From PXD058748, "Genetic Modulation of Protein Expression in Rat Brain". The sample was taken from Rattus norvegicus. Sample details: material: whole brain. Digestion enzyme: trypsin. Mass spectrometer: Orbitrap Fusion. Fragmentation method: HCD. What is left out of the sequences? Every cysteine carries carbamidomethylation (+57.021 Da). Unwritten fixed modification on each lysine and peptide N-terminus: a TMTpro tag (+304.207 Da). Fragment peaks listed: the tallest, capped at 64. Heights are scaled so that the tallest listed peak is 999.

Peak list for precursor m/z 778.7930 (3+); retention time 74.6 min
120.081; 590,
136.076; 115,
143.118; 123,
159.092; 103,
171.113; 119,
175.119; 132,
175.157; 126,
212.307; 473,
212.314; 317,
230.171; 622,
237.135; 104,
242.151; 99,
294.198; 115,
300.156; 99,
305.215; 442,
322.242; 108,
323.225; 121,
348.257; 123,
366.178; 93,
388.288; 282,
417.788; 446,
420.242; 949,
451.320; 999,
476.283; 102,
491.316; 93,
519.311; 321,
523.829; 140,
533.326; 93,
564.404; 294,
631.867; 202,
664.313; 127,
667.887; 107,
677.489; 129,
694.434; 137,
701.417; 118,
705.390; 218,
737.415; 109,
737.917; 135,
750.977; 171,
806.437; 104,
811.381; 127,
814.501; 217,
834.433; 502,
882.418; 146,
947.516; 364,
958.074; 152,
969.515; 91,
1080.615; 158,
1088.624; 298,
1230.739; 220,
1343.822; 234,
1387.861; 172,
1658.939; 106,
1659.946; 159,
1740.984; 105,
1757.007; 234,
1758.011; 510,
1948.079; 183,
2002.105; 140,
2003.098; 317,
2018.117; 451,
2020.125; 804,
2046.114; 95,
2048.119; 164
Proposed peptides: {"DVWEIPRESLQLIK": "near certain"}
Mods: only the fixed ones
Chemical formula: C95[13C]14H178N22[15N]4O29
Share of listed intensity explained: 34%
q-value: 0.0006
Taxon: Rattus norvegicus
Stretches of unproven order: P6-Q11
Marked peaks: 159.092 = W immonium; 305.215 = whole tag; 420.242 = b1; 451.320 = y1; 491.316 = a2; 519.311 = b2; 564.404 = y2; 677.489 = y3; 694.434 = y9 2+; 705.390 = b3; 750.977 = y10 2+; 806.437 = a4; 834.433 = b4; 947.516 = b5; 958.074 = y13 2+; 1387.861 = y9